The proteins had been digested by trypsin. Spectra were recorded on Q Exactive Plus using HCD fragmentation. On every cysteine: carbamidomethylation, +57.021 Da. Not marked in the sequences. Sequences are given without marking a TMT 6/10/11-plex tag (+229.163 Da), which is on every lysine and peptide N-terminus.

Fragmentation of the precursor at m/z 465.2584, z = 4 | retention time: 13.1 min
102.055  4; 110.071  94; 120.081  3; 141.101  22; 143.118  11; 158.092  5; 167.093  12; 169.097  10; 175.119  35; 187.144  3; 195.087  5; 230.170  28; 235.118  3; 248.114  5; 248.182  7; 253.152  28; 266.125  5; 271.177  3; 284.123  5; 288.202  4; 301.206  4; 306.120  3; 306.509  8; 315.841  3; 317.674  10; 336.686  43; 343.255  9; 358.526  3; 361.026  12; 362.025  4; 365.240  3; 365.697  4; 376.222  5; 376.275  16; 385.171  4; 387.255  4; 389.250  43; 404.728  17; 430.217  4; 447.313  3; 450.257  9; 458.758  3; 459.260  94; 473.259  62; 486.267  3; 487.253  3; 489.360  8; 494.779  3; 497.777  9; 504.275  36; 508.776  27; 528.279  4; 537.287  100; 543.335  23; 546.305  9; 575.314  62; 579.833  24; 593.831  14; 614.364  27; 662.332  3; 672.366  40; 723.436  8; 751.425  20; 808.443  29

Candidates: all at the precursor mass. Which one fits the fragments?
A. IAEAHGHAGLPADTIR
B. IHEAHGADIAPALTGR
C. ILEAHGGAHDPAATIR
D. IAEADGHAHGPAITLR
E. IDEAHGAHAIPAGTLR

IAEAHGHAGLPADTIR, candidate A.

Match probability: 99%
Explained peaks: 102.055 Imm-E, 110.071 Imm-H, 141.101 internal PA-CO, 158.092 y1-NH3, 167.093 internal HG-CO, 169.097 internal PA, 175.119 y1, 195.087 internal HG, 230.170 whole tag, 266.125 internal AHG, 271.177 y2-NH3, 284.123 internal PAD, 288.202 y2, 315.841 b7+++, 336.686 y6++, 343.255 b1, 358.526 b9+++, 376.222 b5++, 385.171 internal PADT, 389.250 y3, 404.728 b6++, 473.259 b7++, 486.267 y4-H2O, 487.253 y4-NH3, 504.275 y4, 508.776 b8++, 528.279 b9-H2O++, 537.287 b9++, 543.335 b3, 575.314 y5, 593.831 b10++, 614.364 b4, 672.366 y6, 723.436 a5, 751.425 b5, 808.443 b6